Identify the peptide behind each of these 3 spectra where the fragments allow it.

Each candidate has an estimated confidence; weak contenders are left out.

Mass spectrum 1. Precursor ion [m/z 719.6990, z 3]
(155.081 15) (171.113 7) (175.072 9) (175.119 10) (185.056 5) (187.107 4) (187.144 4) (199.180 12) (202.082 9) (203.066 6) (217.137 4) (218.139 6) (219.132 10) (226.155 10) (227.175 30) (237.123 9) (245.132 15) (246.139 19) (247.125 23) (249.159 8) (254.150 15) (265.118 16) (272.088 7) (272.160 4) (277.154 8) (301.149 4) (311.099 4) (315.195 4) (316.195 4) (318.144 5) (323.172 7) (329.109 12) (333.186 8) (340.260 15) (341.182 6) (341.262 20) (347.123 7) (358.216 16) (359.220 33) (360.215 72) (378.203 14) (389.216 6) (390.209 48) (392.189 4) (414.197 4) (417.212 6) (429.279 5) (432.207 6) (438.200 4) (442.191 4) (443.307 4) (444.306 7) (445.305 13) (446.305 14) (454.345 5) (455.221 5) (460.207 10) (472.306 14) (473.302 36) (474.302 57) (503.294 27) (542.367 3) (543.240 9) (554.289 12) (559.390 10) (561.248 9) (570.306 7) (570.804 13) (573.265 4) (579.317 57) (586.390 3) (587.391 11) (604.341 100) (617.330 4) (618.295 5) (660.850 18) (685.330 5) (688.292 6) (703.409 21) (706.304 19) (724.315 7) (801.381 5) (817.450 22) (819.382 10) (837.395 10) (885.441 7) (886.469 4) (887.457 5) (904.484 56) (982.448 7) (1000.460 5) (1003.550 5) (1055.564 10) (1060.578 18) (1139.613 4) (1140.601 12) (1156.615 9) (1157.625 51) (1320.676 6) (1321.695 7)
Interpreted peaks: 175.119 y1+, 333.186 y3+, 390.209 y4+, 503.294 y5+, 604.341 y6+, 703.409 y7+, 817.450 y8+, 904.484 y9+, 1003.550 y10+, 1060.578 y11+, 1157.625 y12+, 579.317 y12++, 1320.676 y13+, 660.850 y13++, 203.066 b2+, 347.123 b4+, 460.207 b5+, 561.248 b6+, 724.315 b7+, 837.395 b8+, 1000.460 b9+, 886.469 y9-H2O+, 887.457 y9-NH3+, 1139.613 y12-H2O+, 1140.601 y12-NH3+, 570.306 y12-H2O++, 570.804 y12-NH3++, 185.056 b2-H2O+, 272.088 b3-H2O+, 329.109 b4-H2O+, 442.191 b5-H2O+, 543.240 b6-H2O+, 706.304 b7-H2O+, 819.382 b8-H2O+, 982.448 b9-H2O+, 175.072 a2+, 432.207 a5+, 155.081 PG internal, 171.113 GL internal, 187.107 VS internal, 202.082 SN internal, 237.123 TY-CO internal, 249.159 YI-CO internal, 254.150 PGV internal, 265.118 TY internal, 272.160 GLT internal, 277.154 YI internal, 301.149 VSN internal, 318.144 YPG internal, 341.182 PGVS internal, 378.203 LTY internal, 417.212 YPGV internal, 455.221 PGVSN internal, 554.289 PGVSNV internal
Assignment: DSSGLTYIYPGVSNVTLGGTR
Confidence in the match: favoured, 75%

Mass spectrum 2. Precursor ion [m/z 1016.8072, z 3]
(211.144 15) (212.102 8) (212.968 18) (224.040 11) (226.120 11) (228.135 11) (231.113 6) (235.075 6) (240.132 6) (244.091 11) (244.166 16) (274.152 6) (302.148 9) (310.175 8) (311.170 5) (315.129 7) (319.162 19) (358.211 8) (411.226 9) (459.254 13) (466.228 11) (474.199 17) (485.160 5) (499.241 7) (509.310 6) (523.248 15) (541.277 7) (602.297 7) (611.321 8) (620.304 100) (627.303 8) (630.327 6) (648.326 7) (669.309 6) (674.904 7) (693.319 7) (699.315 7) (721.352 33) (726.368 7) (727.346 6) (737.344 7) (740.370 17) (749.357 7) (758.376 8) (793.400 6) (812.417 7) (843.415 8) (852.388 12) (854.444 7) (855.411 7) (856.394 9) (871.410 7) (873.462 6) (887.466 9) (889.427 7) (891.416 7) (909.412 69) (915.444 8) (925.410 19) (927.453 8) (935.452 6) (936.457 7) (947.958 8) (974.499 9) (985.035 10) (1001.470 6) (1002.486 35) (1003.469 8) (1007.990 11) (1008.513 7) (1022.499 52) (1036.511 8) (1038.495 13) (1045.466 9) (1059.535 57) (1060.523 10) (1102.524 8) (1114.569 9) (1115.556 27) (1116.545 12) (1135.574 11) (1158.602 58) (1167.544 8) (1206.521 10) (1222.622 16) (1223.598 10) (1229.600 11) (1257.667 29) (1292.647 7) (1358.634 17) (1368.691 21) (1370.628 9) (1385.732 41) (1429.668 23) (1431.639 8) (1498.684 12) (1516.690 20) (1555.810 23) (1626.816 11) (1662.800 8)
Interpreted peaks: 319.162 y3+, 466.228 y4+, 523.248 y5+, 620.304 y6+, 721.352 y7+, 852.388 y8+, 909.412 y9+, 1022.499 y10+, 1135.574 y11+, 1222.622 y12+, 611.321 b6+, 740.370 b7+, 855.411 b8+, 1002.486 b9+, 1115.556 b10+, 1229.600 b11+, 1358.634 b12+, 1429.668 b13+, 1516.690 b14+, 602.297 y6-H2O+, 891.416 y9-H2O+, 1498.684 b14-H2O+, 302.148 PGF internal, 315.129 NEA internal, 474.199 PGFGD internal
Assignment: GVFHGIEN[+0.9840]FINEASYM[+15.9949]SILGMTPGFGDK
Confidence in the match: uncertain, 50%
Not ruled out: GVFHGIENFIN[+0.9840]EASYM[+15.9949]SILGMTPGFGDK [uncertain, 45%]
The peaks do not settle the modification site.

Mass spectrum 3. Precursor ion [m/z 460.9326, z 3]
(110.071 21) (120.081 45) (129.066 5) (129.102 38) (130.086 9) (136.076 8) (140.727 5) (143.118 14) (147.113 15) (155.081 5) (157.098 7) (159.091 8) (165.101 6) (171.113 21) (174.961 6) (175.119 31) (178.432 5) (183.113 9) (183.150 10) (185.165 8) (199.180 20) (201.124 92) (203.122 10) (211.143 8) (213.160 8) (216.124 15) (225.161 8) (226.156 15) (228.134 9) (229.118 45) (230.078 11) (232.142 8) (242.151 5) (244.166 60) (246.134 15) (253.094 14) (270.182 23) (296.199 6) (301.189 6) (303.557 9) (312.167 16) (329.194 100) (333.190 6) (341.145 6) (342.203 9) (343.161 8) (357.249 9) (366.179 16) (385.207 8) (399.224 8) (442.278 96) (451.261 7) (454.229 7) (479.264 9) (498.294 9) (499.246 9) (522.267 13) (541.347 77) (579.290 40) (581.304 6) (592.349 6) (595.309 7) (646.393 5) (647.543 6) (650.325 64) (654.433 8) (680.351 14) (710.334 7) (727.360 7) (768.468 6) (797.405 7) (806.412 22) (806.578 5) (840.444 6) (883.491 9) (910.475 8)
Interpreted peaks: 175.119 y1+, 232.142 y2+, 329.194 y3+, 165.101 y3++, 442.278 y4+, 541.347 y5+, 654.433 y6+, 768.468 y7+, 883.491 y8+, 229.118 b2+, 342.203 b3+, 399.224 b4+, 498.294 b5+, 727.360 b7+, 840.444 b8+, 312.167 y3-NH3+, 595.309 b6-H2O+, 710.334 b7-NH3+, 201.124 a2+, 129.102 GV-CO internal, 143.118 IG-CO internal, 155.081 PG internal, 157.098 GV internal, 171.113 IG internal, 183.150 IP-CO internal, 185.165 LV-CO internal, 211.143 IP internal, 213.160 LV internal, 228.134 NL internal, 230.078 DN internal, 270.182 IGV internal, 343.161 DNL internal, 385.207 IGVD internal
Assignment: DLIGVDNLVIPGR
Confidence in the match: favoured, 75%

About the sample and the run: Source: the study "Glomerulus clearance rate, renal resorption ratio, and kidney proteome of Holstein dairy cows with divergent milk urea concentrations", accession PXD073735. Sample: Bos taurus. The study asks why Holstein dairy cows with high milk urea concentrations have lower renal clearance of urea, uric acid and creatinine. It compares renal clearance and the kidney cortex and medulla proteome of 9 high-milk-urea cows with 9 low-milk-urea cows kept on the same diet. Conditions of this sample: strain: German Holstein; material: kidney cortex and medulla; medium: total mixed ration, 15% crude protein. The protease here was trypsin. Note that the instrument was Q Exactive HF.